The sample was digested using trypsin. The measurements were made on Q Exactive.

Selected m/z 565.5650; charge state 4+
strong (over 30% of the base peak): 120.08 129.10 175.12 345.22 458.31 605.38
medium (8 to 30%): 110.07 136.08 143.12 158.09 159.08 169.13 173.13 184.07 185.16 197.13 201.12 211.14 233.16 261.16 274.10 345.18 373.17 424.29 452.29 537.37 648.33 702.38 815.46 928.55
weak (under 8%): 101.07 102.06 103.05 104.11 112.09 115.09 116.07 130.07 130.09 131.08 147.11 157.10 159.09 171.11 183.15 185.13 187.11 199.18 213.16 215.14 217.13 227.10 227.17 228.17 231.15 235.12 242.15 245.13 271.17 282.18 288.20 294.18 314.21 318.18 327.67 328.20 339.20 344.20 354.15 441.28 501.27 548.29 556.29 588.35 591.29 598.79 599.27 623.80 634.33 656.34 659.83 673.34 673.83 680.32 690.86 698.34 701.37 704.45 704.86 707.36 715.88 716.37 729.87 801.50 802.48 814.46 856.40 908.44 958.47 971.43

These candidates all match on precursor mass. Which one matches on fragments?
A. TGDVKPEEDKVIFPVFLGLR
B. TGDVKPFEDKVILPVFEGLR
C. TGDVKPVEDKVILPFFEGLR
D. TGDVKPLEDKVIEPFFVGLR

TGDVKPEEDKVIFPVFLGLR, listed as A. Matching the b and y ions to the spectrum gives 15 for A, 7 for B, 7 for C and 7 for D.

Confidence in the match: firm
Peaks accounted for: 120.08 Imm-F, 605.38 y5, 345.22 y3, 458.31 y4, 175.12 y1, 274.10 b3, 233.16 int IF-CO, 169.13 int PV-CO, 345.18 a4, 197.13 int PV, 159.08 b2, 158.09 y1-NH3, 143.12 int LG-CO, 373.17 b4, 261.16 int IF, 185.16 int VI-CO, 704.45 y6, 801.50 y7, 171.11 int LG, 131.08 a2, 228.17 int VK, 288.20 y2, 217.13 int FP-CO, 245.13 int FP, 971.43 b9, 318.18 int FLG, 213.16 int VI, 271.17 y2-NH3, 698.34 int PEEDKV, 588.35 y5-NH3, 656.34 b12²⁺, 328.20 y3-NH3, 729.87 b13²⁺, 501.27 b5, 344.20 int FPV, 112.09 Imm-R-NH3, 227.10 int PE, 441.28 y4-NH3, 591.29 b11-NH3²⁺, 856.40 b8, 102.06 Imm-E